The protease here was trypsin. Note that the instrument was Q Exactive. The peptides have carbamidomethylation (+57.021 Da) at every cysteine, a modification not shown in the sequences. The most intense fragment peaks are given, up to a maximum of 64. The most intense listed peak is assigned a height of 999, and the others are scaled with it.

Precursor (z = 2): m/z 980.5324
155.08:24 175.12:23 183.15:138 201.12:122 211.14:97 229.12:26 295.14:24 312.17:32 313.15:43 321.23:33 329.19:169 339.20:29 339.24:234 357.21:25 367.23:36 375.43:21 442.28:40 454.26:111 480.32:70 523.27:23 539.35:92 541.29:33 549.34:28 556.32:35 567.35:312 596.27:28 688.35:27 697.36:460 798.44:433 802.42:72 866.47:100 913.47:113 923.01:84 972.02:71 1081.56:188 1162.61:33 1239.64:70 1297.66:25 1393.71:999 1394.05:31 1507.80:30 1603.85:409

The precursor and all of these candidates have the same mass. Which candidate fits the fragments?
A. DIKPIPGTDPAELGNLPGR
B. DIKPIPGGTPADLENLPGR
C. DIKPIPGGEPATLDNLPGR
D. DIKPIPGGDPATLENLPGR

Selected: B, DIKPIPGGTPADLENLPGR. Match counts for b and y ions: 15 for A, 20 for B, 15 for C and 17 for D.

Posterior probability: 0.99
Identified fragments: {"155.08": "internal PG", "175.12": "y1", "183.15": "internal PI-28", "201.12": "a2", "211.14": "internal PI", "229.12": "b2", "312.17": "y3-17", "313.15": "internal PGGT", "329.19": "y3", "339.20": "b3-18", "339.24": "internal IKP", "357.21": "b3", "442.28": "y4", "454.26": "b4", "539.35": "a5", "541.29": "y10(2+)", "549.34": "b5-18", "556.32": "y5", "567.35": "b5", "688.35": "y14-18(2+)", "697.36": "y14(2+)", "798.44": "y7", "802.42": "y16(2+)", "866.47": "y17(2+)", "913.47": "y8", "923.01": "y18(2+)", "972.02": "precursor-17(2+)", "1081.56": "y10", "1162.61": "b12", "1239.64": "y12", "1393.71": "y14", "1603.85": "y16"}